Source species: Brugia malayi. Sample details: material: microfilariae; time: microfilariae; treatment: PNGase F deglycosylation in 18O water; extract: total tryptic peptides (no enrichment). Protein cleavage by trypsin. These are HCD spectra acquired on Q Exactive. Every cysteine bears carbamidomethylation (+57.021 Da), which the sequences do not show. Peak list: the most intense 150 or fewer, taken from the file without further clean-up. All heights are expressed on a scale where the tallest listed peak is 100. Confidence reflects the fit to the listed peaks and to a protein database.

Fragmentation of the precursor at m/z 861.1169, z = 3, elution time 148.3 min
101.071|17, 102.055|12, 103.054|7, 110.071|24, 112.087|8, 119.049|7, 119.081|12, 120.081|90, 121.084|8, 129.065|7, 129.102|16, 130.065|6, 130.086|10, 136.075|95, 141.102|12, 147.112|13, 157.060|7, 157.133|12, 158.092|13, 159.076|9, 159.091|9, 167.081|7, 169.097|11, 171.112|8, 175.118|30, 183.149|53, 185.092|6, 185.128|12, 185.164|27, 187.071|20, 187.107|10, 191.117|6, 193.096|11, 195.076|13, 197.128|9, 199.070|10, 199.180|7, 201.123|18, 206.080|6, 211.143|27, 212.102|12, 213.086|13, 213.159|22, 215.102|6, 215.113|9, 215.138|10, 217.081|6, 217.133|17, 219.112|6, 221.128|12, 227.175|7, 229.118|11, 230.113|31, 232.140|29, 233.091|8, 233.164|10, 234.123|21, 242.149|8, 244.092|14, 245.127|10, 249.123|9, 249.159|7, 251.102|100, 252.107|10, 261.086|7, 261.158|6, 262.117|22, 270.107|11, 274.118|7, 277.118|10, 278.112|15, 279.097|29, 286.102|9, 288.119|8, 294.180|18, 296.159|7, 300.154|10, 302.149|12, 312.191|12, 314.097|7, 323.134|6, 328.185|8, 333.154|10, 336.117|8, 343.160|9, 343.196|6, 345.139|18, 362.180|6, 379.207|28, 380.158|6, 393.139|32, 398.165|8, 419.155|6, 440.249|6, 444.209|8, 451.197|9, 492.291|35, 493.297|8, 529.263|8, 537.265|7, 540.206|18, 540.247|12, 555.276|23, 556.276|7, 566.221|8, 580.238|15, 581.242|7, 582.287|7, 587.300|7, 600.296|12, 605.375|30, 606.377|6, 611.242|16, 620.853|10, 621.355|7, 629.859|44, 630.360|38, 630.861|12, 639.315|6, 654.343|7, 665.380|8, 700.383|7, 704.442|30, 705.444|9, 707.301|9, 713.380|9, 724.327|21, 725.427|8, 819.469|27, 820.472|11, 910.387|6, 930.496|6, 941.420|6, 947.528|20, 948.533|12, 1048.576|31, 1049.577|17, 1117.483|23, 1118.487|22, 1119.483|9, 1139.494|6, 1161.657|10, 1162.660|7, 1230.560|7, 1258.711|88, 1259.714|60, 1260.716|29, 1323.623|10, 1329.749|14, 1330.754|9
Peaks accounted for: y1 (175.118), y2 (232.140), y3 (379.207), y4 (492.291), y5 (605.375), y6 (704.442), y7 (819.469), y8 (947.528), y9 (1048.576), y10 (1161.657), y11 (1258.711), y11^2 (629.859), y12 (1329.749), y12^2 (665.380), b2 (279.097), b3 (393.139), b4 (540.206), b5 (611.242), b6 (724.327), b8 (910.387), b10 (1139.494), b12 (1323.623), y1-NH3 (158.092), y2-NH3 (215.113), y3-NH3 (362.180), y8-NH3 (930.496), y11-H2O^2 (620.853), b2-H2O (261.086), b6-NH3 (707.301), a2 (251.102), int AP-CO (141.102), int AL-CO (157.133), int GE-CO (159.076), int AP (169.097), int LG (171.112), int PL-CO (183.149), int AL (185.128), int VI-CO (185.164), int GE (187.071), int DV-CO (187.107), int FA-CO (191.117), int LT-H2O (197.128), int IL-CO (199.180), int PL (211.143), int TQ-H2O (212.102), int VI (213.159), int DV (215.102), int LT (215.138), int FA (219.112), int IL (227.175), int TQ (230.113), int LF-CO (233.164), int NF-CO (234.123), int QL (242.149), int QD (244.092), int LF (261.158), int NF (262.117), int GET-H2O (270.107), int YN (278.112), int GET (288.119), int PLT-H2O (294.180), int LGE (300.154), int PLT (312.191), int DVI (328.185), int NFA (333.154), int QDV (343.160), int TQL (343.196), int TQD (345.139), int PLTQ (440.249), int TQDV (444.209), int PLTQD (555.276), int PLTQDV (654.343), immonium Q (101.071), immonium E (102.055), immonium R-NH3 (112.087), immonium F (120.081), immonium Y (136.075), immonium F M+1 (121.084), a2 M+1 (252.107), y4 M+1 (493.297), int PLTQD M+1 (556.276), y5 M+1 (606.377), y11-H2O^2 M+1 (621.355), y11^2 M+1 (630.360), y11^2 M+2 (630.861), y6 M+1 (705.444), y7 M+1 (820.472), y8 M+1 (948.533), y9 M+1 (1049.577), y10 M+1 (1162.660), y11 M+1 (1259.714), y11 M+2 (1260.716), y12 M+1 (1330.754)
Peptide: DYNFALGETQLAPLTQDVILFGR, 0.99
Molecular formula: C118H181N29O36; Calculated monoisotopic mass: 2580.3224 Da; Error: +2.5 ppm; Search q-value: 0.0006; Order not shown by the fragments: D1-Y2, G7-E8, T9-Q10